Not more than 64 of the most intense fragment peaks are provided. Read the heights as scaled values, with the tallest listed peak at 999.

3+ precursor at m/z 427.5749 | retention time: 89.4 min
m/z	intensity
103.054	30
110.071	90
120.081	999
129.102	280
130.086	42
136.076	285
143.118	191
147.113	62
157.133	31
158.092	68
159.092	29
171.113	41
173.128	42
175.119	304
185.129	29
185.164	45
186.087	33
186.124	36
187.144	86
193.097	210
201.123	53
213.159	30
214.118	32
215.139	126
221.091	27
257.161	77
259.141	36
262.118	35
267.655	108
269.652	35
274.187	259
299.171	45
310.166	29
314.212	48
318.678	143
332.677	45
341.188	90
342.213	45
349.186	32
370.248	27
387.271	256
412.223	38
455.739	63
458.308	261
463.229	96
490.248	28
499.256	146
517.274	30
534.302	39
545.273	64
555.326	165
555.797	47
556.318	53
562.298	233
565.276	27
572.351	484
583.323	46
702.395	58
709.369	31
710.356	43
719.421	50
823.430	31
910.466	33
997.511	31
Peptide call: GYKNVFNALVR
Estimated confidence: 99%
Close rivals: -
Modified residues: none
Elemental formula: C59H93N17O15
Theoretical neutral mass: 1279.7037 Da
Intensity explained: 66%
From protein: Mitochondrial 2-oxoglutarate/malate carrier protein (Slc25a11, Q9CR62)
Position in protein: 160-170
Species: Mus musculus
Neutral mass: 1279.703 Da
Order taken from the database: G1-Y2
Explained peaks:
103.054	30	unknown
110.071	90	unknown
120.081	999	immonium F
129.102	280	unknown
130.086	42	unknown
136.076	285	immonium Y
143.118	191	unknown
147.113	62	unknown
157.133	31	int. AL-CO
158.092	68	y1-NH3
159.092	29	unknown
171.113	41	unknown
173.128	42	unknown
175.119	304	y1
185.129	29	int. AL
185.164	45	int. LV-CO
186.087	33	int. NA
186.124	36	int. NV-CO
187.144	86	unknown
193.097	210	a2
201.123	53	unknown
213.159	30	int. LV
214.118	32	int. NV
215.139	126	unknown
221.091	27	b2
257.161	77	y2-NH3
259.141	36	unknown
262.118	35	int. FN
267.655	108	unknown
269.652	35	unknown
274.187	259	y2
299.171	45	int. NAL
310.166	29	unknown
314.212	48	unknown
318.678	143	unknown
332.677	45	unknown
341.188	90	unknown
342.213	45	int. KNV
349.186	32	b3
370.248	27	y3-NH3
387.271	256	y3
412.223	38	unknown
455.739	63	unknown
458.308	261	y4
463.229	96	b4
490.248	28	unknown
499.256	146	unknown
517.274	30	unknown
534.302	39	a5
545.273	64	b5-NH3
555.326	165	y5-NH3
555.797	47	unknown
556.318	53	unknown
562.298	233	b5
565.276	27	unknown
572.351	484	y5
583.323	46	unknown
702.395	58	y6-NH3
709.369	31	b6
710.356	43	unknown
719.421	50	y6
823.430	31	unknown
910.466	33	unknown
997.511	31	unknown

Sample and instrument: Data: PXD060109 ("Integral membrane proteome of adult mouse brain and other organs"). The analysed material came from Mus musculus. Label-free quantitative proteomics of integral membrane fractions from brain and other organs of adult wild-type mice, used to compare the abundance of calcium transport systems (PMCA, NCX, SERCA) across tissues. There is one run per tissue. Sample details: genotype: wild type; material: lung; extract: integral membrane fraction (carbonate-extracted); time: adult. The proteins were cleaved with trypsin.